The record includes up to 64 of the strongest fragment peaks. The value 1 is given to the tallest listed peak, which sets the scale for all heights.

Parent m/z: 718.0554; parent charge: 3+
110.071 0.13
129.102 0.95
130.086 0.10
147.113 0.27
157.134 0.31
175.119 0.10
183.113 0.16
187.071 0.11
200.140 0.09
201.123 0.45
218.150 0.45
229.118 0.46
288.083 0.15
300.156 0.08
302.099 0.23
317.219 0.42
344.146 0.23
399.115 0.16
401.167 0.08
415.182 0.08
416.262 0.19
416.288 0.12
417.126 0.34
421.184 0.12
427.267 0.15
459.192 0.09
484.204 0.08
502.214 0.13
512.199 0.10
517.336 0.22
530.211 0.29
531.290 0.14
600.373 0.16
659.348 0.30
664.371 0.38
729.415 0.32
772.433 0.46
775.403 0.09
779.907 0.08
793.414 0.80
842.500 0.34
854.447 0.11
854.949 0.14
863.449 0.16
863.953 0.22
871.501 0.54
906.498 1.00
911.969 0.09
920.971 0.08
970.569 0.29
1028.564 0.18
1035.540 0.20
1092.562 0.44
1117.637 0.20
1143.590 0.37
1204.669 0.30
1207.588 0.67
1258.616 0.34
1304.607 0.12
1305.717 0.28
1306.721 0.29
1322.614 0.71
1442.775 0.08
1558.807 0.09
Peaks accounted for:
- imm H, 110.071
- a(2), 157.134
- y(1), 175.119
- y(3), 416.262
- int. PAN[+0.9840]H, 421.184
- b(4), 427.267
- y(4), 531.290
- y(5), 659.348
- y(6), 772.433
- y(15)^2, 863.449
- y(15)^2 M+1, 863.953
- y(7), 871.501
- y(8), 970.569
- y(9), 1117.637
- y(10), 1204.669
- y(11), 1305.717
- y(11) M+1, 1306.721
- y(12), 1442.775
Proposed peptides:
1) AIKNPAN[+0.9840]HTSFVVLQDQIR, probability 0.98
Modified residues: deamidation on N7; Chemical formula: C95H154N28O29; Mass error: +0.3 ppm; Bonds covered: 12 of 18; Measured neutral mass: 2151.144 Da; Residues the ladder does not order: A1-N4, P5-N7, Q17-I18

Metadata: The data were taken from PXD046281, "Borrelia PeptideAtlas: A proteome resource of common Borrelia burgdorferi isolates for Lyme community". Material from Borreliella burgdorferi was analysed. Recorded for this sample: run type: fraction series; strain: B31-5A4; extract: total proteome, high pH reversed-phase fractionation; fraction: fraction 7.